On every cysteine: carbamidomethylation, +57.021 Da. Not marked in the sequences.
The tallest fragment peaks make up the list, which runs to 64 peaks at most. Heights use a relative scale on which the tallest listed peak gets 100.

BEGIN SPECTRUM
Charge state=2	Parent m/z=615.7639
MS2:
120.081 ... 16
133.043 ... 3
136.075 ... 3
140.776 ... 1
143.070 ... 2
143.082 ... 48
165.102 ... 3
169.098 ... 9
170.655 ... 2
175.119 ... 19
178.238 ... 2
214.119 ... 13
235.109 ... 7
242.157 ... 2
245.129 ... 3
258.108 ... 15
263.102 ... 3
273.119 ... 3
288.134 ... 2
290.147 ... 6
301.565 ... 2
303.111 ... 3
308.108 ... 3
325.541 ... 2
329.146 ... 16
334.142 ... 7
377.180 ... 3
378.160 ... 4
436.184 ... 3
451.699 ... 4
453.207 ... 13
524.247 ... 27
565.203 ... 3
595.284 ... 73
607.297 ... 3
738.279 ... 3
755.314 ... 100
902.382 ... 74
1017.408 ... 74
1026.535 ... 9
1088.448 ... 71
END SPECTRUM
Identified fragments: y6 = 755.314, y7 = 902.382, y8 = 1017.408, y5 = 595.284, y9 = 1088.448, b2 = 143.082, y4 = 524.247, y1 = 175.119, b4 = 329.146, immonium F = 120.081, internal-AAD = 258.108, b3 = 214.119, y3 = 453.207, internal-AY = 235.109, internal-ADF = 334.142, y2 = 290.147, y6^2 = 378.160, y7^2 = 451.699, internal-FC = 308.108, internal-DF = 263.102, y3-NH3 = 436.184, internal-CAA = 303.111, y2-NH3 = 273.119, immonium C(cam) = 133.043, immonium Y = 136.075
Peptide: AAADFCAAYDR - very strong
Chemical formula: C52H75N15O18S; Monoisotopic mass: 1229.5135 Da; Precursor mass error: -0.2 ppm; Organism: Trichoplusia ni

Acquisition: Species listed for the study: Spodoptera frugiperda and Trichoplusia ni. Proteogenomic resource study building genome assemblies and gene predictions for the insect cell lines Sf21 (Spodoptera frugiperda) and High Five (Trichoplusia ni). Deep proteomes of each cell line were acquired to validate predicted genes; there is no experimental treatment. The protein sample was treated with trypsin for digestion. The software merged each recognised isotope cluster into one peak at charge 1.